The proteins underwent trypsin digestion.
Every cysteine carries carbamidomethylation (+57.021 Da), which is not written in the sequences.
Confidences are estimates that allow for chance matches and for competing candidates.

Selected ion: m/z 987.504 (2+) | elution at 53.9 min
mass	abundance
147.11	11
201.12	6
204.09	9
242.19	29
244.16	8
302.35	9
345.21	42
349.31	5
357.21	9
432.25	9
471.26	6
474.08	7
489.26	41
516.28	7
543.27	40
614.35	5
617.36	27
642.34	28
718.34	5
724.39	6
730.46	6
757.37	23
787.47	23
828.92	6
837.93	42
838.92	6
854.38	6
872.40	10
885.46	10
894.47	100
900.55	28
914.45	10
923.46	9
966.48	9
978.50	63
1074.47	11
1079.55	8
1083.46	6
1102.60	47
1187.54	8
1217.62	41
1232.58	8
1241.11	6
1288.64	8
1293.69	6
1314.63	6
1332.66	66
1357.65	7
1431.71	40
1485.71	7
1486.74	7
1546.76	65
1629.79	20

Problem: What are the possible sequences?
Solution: ADLKDVDDSDLGLKGSPTK, probability 0.99

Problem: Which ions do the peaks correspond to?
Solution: 147.11: y1, 242.19: int. LK, 345.21: y3, 357.21: int. DLK, 432.25: y4, 471.26: y5-H2O, 489.26: y5, 543.27: b5, 614.35: a6, 617.36: y6, 642.34: b6, 730.46: y7, 757.37: b7, 787.47: y8, 828.92: y16-H2O^2, 837.93: y16^2, 854.38: b8-H2O, 872.40: b8, 885.46: y17-H2O^2, 894.47: y17^2, 900.55: y9, 914.45: b18^2, 978.50: prec-H2O^2, 1074.47: b10, 1102.60: y11, 1187.54: b11, 1217.62: y12, 1314.63: y13-H2O, 1332.66: y13, 1357.65: b13, 1431.71: y14, 1546.76: y15, 1629.79: b16

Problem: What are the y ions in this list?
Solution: y1, y3, y4, y5, y6, y7, y8, y9, y11, y12, y13, y14, y15, y16 and y17.

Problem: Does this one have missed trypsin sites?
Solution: 2 missed: after K4 and K14.

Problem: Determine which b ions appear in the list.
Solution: b5, b6, b7, b8, b10, b11, b13, b16 and b18.